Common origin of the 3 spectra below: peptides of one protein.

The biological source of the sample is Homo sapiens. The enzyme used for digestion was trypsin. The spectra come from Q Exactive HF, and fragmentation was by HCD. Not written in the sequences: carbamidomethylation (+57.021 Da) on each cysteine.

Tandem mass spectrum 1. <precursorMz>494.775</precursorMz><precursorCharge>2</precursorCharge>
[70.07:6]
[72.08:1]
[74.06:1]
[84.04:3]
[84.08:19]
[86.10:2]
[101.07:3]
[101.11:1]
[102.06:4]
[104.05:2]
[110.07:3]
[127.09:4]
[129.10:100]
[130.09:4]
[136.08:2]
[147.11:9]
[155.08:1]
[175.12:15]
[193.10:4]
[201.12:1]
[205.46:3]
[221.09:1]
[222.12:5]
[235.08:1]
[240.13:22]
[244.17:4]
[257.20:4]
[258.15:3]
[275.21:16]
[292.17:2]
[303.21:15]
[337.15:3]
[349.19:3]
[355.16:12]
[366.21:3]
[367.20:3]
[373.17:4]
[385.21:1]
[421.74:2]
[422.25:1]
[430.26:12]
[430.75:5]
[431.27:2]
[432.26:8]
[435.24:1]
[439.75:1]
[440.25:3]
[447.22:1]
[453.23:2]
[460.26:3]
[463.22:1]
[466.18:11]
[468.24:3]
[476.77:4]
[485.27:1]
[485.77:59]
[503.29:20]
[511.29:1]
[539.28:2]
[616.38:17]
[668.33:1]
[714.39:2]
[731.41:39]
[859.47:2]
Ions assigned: y(1) +R 175.12, y(2) +K 303.21, y(3) +E 432.26, y(4) +A 503.29, y(5) +L 616.38, y(6) +D 731.41, y(6)^2 366.21, y(7)^2 +K 430.26, b(2) +EK 258.15, b(3) +D 373.17, y(6)-NH3 714.39, y(7)-NH3^2 421.74, b(2)-H2O 240.13, b(3)-H2O 355.16, b(4)-H2O 468.24, b(5)-H2O 539.28, b(6)-H2O 668.33, a(1) 102.06, p-H2O^2 485.77, imm(E-H2O) 84.04, imm(K-NH3) 84.08, imm(L/I) 86.10, imm(K) 101.11
Possible peptides:
1) EKDLAEKR [99%]

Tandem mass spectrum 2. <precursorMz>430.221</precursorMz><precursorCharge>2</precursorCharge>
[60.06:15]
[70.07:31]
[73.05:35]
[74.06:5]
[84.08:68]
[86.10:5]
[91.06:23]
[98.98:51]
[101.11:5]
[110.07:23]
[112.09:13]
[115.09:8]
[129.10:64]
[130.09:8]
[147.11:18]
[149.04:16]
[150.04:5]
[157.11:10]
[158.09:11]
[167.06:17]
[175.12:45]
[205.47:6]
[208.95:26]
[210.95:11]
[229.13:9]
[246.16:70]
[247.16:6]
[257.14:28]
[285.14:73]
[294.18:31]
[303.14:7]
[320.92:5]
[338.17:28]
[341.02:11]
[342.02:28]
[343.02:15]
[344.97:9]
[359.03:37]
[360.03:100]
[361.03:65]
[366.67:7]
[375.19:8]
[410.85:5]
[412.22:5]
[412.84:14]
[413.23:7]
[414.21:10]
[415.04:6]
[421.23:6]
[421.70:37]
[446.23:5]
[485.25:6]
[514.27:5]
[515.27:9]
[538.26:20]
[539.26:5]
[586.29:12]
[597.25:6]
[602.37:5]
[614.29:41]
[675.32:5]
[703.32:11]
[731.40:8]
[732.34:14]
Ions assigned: y(1) +R 175.12, y(2) +A 246.16, y(3) +E 375.19, y(4) +A 446.23, y(7) +GAE 703.32, b(4) 414.21, b(5) +A 485.25, b(6) +E 614.29, y(1)-H2O 157.11, y(1)-NH3 158.09, y(2)-NH3 229.13, b(6)-NH3 597.25, p-NH3^2 421.70, imm(R-NH3) 112.09
Possible peptides:
1) RGAEAEAR [99%]

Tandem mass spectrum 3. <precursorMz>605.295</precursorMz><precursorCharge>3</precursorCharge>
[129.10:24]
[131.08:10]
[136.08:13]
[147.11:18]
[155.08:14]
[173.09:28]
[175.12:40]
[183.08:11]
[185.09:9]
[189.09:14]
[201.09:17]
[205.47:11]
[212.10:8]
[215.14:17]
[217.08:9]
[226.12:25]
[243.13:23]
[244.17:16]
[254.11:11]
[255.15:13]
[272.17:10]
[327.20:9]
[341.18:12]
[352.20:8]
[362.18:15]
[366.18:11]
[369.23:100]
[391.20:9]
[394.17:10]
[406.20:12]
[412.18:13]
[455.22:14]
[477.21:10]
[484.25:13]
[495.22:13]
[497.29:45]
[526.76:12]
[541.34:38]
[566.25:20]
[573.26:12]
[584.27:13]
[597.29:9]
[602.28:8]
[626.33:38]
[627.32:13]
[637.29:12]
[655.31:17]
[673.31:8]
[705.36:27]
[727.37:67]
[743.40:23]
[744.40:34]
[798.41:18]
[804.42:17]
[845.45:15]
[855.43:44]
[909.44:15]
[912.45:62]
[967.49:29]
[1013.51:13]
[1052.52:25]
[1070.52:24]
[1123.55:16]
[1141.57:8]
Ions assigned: y(1) +R 175.12, y(2) +P 272.17, y(3) +P 369.23, y(4) +Q 497.29, y(5) +E 626.33, y(6) +T 727.37, y(7) +A 798.41, y(8) +G 855.43, y(9) +G 912.45, y(10) +T 1013.51, y(11) +G 1070.52, y(12) +A 1141.57, b(2) +EA 201.09, b(7) 602.28, b(8) +A 673.31, y(2)-NH3 255.15, y(3)-NH3 352.20, y(11)-H2O 1052.52, y(11)-H2O^2 526.76, y(12)-H2O 1123.55, b(2)-H2O 183.08, b(3)-H2O 254.11, b(5)-H2O 412.18, b(7)-H2O 584.27, b(8)-H2O 655.31, a(2) 173.09, internal QP 226.12
Possible peptides:
1) EAAGTTAAAGTGGATEQPPR [99%]

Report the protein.
U4/U6.U5 tri-snRNP-associated protein 1 (SART1, O43290).

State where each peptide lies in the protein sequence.
EAAGTTAAAGTGGATEQPPR (12-31), RGAEAEAR (68-75), EKDLAEKR (213-220).

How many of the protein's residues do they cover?
Of 800 residues, they cover 36 (4%).